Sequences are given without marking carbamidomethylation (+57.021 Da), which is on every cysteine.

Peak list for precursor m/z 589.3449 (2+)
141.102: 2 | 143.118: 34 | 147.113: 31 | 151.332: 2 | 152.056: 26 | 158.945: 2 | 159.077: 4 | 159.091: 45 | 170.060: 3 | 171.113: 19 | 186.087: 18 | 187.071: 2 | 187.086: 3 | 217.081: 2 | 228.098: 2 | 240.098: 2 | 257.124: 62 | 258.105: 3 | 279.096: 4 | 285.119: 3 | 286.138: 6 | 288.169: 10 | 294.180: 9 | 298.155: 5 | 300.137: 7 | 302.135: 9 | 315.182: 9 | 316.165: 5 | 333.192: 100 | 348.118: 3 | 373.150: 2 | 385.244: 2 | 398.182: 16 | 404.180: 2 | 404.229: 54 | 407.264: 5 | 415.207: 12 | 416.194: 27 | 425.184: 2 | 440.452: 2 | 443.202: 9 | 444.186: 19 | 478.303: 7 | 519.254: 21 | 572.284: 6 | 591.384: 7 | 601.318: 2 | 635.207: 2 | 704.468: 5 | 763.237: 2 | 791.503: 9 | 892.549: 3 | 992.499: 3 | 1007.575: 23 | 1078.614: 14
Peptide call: VAN(deam)TSLIALFK
Probability correct: 99%
Modifications: deamidation on N3 | Calculated monoisotopic mass: 1176.6754 Da | Precursor mass error: -0.2 ppm | Matched intensity: 25% | Source protein: Small ribosomal subunit protein uS12 (rps-23, Q19877) | Order taken from the database: none
Assignments:
mz,ion
143.118,a2
147.113,y1
171.113,b2
286.138,b3
294.180,y2
385.244,internal SLIA
407.264,y3
478.303,y4
591.384,y5
704.468,y6
791.503,y7
892.549,y8
1007.575,y9
1078.614,y10

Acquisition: Sample source (organism): Caenorhabditis elegans. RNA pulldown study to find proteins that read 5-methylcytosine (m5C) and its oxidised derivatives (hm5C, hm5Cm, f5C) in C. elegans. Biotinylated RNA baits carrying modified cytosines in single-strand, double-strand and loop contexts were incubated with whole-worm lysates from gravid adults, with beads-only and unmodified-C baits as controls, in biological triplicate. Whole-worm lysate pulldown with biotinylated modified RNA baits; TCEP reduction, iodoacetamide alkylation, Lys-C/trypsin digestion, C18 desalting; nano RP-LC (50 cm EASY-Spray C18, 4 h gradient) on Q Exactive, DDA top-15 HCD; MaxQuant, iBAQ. Conditions of this sample: material: whole worm lysate, RNA bait pulldown; time: gravid adult; medium: NGM plates with E. coli HB101. Protease: trypsin. Mass spectrometer: Q Exactive. Multiply charged fragments may be listed at their singly charged m/z, since the data were charge-deconvoluted.